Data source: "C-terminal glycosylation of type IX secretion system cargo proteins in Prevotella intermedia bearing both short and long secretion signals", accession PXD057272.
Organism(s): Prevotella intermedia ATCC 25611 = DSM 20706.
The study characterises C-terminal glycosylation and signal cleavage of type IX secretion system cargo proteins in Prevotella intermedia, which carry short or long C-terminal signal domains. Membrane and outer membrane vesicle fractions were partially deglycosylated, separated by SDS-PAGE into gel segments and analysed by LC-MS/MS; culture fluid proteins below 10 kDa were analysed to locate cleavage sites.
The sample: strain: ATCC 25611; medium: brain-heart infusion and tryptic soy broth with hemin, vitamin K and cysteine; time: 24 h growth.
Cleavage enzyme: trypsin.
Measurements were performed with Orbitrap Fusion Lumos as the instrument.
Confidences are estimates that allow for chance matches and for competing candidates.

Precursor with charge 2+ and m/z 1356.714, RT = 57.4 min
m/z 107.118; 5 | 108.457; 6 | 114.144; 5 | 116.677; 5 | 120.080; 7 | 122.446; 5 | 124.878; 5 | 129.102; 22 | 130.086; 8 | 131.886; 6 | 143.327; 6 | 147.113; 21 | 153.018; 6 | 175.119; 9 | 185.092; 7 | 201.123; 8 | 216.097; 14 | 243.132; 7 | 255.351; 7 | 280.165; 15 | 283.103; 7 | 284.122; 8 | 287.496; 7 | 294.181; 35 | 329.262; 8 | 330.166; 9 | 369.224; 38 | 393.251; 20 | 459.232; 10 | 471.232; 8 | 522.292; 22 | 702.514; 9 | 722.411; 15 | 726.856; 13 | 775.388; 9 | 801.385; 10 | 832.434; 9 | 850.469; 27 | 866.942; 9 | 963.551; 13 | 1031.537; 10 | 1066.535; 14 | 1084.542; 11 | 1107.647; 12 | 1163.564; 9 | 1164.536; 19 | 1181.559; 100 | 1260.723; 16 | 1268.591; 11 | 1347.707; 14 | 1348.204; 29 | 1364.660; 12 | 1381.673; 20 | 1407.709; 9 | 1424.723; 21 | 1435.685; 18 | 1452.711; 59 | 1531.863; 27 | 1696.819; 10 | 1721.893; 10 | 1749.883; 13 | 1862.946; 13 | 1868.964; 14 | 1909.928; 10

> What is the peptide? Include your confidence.
QSSRPYLFSN(deam)SLAPSIIGASLEVFK (confidence 99%)

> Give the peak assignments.
1181.559: b10; 1452.711: b13; 294.181: y2; 1348.204: p-NH3++; 850.469: y8; 1531.863: y15; 129.102: y1-H2O; 522.292: y4; 1424.723: a13; 147.113: y1; 393.251: y3; 1381.673: b12; 1164.536: b10-NH3; 1435.685: b13-NH3; 1260.723: y12; 722.411: y6; 216.097: b2; 1066.535: b9; 1347.707: p-H2O++; 1749.883: b16; 1862.946: b17; 963.551: y9; 726.856: b13++; 1364.660: b12-NH3; 1268.591: b11; 459.232: b4; 1721.893: a16; 330.166: internal-SLE; 1163.564: b10-H2O; 775.388: b14++; 832.434: b7; 866.942: b16-NH3++; 130.086: y1-NH3; 201.123: internal-SL; 185.092: internal-PS; 120.080: imm F; 243.132: internal-LE

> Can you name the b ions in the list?
b2, b4, b7, b9, b10, b11, b12, b13, b14, b16 and b17.